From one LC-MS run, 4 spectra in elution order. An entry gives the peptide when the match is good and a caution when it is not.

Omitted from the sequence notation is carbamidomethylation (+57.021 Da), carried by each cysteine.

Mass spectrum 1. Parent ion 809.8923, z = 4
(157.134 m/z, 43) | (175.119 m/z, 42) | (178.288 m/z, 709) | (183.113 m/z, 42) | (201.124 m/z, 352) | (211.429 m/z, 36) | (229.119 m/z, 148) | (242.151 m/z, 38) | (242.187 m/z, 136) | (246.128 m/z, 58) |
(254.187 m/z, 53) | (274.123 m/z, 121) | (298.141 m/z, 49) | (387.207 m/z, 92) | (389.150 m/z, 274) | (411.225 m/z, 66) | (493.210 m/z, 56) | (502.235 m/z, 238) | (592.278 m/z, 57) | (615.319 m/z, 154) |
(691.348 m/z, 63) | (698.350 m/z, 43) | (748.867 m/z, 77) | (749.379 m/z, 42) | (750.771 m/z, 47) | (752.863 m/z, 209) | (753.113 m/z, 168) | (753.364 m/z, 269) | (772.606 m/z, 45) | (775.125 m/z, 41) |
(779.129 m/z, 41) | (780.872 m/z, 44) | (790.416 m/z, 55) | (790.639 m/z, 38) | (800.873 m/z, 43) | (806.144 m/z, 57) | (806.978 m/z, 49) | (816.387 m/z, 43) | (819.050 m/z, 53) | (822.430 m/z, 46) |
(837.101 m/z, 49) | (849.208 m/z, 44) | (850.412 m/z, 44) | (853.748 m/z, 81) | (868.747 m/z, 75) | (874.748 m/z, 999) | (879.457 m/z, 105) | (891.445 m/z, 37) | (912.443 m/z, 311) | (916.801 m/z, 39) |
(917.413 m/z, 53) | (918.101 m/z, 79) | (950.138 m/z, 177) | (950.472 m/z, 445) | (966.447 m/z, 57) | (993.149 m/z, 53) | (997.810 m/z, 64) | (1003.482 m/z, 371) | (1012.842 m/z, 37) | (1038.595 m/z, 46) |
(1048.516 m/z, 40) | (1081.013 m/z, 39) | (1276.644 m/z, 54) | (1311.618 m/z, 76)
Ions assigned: 201.124 (a2); 229.119 (b2); 246.128 (int(IC-28)); 274.123 (int(IC)); 387.207 (int(ICL)); 389.150 (b3); 493.210 (y4); 502.235 (b4); 592.278 (y5); 615.319 (b5); 691.348 (y6); 752.863 (y29^4); 753.113 (y29^4 13C); 753.364 (y29^4 13C2); 780.872 (y14^2); 790.416 (y7); 816.387 (y15^2); 874.748 (y26^3); 912.443 (y27^3); 950.138 (y28^3); 950.472 (y28^3 13C); 1003.482 (y29^3); 1276.644 (y12); 1311.618 (y26^2)
Putative peptide: DICLIPASAHGTNPASAHM(ox)AGMQVVVVACDK, fair; else DICLIPASAHGTNPASAHMAGM(ox)QVVVVACDK, speculative
Protein's organism: Escherichia coli

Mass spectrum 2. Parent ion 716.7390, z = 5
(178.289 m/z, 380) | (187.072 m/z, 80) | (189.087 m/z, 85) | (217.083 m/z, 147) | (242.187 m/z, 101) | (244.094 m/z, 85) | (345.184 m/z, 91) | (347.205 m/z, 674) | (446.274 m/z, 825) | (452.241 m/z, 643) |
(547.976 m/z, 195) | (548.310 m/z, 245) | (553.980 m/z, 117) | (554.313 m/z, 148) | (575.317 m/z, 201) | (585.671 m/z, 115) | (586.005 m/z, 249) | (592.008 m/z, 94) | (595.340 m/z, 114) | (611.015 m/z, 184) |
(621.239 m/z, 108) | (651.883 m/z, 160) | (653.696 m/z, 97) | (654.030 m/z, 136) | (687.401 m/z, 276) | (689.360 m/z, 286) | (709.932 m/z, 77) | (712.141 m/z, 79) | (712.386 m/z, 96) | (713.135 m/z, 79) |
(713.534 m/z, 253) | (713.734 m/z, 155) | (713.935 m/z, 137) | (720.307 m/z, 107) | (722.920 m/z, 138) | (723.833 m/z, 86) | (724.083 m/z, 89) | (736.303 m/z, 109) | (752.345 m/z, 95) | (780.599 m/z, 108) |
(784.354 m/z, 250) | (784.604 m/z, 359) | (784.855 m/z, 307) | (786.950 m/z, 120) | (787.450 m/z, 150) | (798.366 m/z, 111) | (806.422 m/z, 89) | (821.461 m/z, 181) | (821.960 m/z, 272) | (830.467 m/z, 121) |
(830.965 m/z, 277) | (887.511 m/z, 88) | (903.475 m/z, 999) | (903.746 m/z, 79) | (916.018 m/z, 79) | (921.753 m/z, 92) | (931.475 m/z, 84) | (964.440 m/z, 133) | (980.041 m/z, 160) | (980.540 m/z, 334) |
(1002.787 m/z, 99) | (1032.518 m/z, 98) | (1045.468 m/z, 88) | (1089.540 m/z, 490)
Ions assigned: 189.087 (a2); 217.083 (b2); 345.184 (y6^2); 347.205 (y3); 446.274 (y4); 575.317 (y5); 621.239 (b5); 689.360 (y6); 713.135 (precursor-18^5); 720.307 (b6); 921.753 (b25^3); 964.440 (b26^3); 1045.468 (b28^3)
Putative peptide: SEMCLVMEQM(ox)GLVVEAHHHEVATAGQNEVATR, tentative; else SEMCLVM(ox)EQMGLVVEAHHHEVATAGQNEVATR, tentative
Protein's organism: Escherichia coli
Likely interfering peptide: GHIINKGEAIGVIAAQSIGEPGTQLTMR/4 at m/z 716.14, with 806.422 (y7); 903.475 (y8); 1032.518 (y9); 1089.540 (y10)

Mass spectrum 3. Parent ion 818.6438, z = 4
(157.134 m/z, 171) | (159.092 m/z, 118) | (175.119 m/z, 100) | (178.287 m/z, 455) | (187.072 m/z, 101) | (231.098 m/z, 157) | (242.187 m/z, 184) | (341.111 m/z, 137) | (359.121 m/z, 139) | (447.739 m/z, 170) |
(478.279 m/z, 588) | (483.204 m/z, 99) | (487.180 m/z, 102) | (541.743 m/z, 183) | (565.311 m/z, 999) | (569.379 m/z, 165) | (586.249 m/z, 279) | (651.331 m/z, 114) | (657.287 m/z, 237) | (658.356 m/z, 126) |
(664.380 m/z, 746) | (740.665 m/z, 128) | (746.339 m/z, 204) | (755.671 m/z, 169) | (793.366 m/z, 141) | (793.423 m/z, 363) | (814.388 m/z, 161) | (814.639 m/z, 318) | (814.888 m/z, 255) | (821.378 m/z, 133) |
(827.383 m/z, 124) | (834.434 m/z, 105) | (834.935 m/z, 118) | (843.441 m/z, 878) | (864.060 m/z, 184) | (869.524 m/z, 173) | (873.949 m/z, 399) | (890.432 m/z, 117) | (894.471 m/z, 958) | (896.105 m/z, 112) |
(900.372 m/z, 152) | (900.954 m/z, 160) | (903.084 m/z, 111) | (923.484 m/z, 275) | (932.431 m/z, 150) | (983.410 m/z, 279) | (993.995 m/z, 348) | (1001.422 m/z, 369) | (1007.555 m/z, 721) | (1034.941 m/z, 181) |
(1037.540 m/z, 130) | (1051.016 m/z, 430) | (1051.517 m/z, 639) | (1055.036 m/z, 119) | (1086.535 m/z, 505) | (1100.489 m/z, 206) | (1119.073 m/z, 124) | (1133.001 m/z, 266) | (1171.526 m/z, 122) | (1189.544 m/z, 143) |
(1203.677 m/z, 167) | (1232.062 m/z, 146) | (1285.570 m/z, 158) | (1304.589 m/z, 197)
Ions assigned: 159.092 (W immonium); 175.119 (y1); 187.072 (int(GE)); 231.098 (int(ET)); 341.111 (b4-18); 359.121 (b4); 447.739 (y8^2); 478.279 (y4); 483.204 (int(PHTM(ox))); 487.180 (b5); 565.311 (y5); 586.249 (b6); 657.287 (b7); 664.380 (y6); 793.423 (y7); 814.388 (precursor-17^4); 814.639 (precursor-17^4 13C); 814.888 (precursor-17^4 13C2); 834.434 (y15-18^2); 834.935 (y15-17^2); 843.441 (y15^2); 894.471 (y8); 896.105 (y25^3); 900.372 (b10); 900.954 (y16^2); 983.410 (b11-18); 993.995 (y17^2); 1001.422 (b11); 1007.555 (y9); 1034.941 (b20^2); 1051.016 (y18^2); 1051.517 (y18^2 13C); 1086.535 (y19^2); 1100.489 (b12); 1133.001 (b22^2); 1171.526 (b13); 1189.544 (b23^2); 1203.677 (y11); 1285.570 (b14); 1304.589 (b25^2)
Putative peptide: GDGEQVAGGETVANWDPHTM(ox)PVITEVSGFVR, firm
Precursor mass error: +6.4 ppm
Protein's organism: Escherichia coli

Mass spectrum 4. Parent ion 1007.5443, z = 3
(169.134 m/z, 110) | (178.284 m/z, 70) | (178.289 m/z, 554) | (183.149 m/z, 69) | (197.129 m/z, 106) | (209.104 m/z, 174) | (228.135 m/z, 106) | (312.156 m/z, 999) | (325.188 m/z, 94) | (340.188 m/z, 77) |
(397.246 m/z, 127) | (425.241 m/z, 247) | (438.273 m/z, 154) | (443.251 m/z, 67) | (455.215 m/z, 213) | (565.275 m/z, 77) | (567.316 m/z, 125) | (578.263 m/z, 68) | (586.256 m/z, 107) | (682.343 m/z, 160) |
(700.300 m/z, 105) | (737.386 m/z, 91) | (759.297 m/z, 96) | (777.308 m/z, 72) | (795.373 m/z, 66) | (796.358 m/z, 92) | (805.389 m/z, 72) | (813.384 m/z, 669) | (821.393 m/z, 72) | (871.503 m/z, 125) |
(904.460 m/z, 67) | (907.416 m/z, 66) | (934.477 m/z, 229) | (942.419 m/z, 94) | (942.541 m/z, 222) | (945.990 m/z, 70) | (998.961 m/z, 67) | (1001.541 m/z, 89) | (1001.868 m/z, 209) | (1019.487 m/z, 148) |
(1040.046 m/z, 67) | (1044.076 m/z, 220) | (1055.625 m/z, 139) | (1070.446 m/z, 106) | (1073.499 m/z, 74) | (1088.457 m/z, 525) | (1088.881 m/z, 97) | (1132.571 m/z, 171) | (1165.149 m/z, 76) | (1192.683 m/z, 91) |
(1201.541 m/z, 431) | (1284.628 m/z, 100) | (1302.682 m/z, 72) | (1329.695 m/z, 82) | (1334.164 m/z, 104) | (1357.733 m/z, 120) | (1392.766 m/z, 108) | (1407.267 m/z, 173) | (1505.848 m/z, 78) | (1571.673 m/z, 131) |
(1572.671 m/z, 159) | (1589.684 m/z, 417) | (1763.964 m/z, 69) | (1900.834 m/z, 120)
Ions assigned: 209.104 (b2); 565.275 (b5); 821.393 (b7); 871.503 (y8); 934.477 (b8); 942.541 (y9); 1001.541 (precursor-18^3); 1001.868 (precursor-17^3); 1040.046 (b18^2); 1044.076 (y19^2); 1055.625 (y10); 1192.683 (y11); 1329.695 (b12); 1392.766 (y13); 1505.848 (y14)
Putative peptide: HAVEQQQLPQVAWLAEHLAAQLEAIAR, good
Precursor mass error: +3.9 ppm
Protein's organism: Escherichia coli
Likely interfering peptide: VSLIHVDVNYSDLYTGLIDVNLGDMQK/3 at m/z 1007.85, with 578.263 (y5); 805.389 (y7); 904.460 (y8); 1019.487 (y9); 1132.571 (y10); 1302.682 (y12)

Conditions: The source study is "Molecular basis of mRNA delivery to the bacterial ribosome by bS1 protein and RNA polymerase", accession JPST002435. The sample was taken from Escherichia coli. Proteins were subjected to digestion with trypsin. Setup: Orbitrap Fusion Lumos, HCD.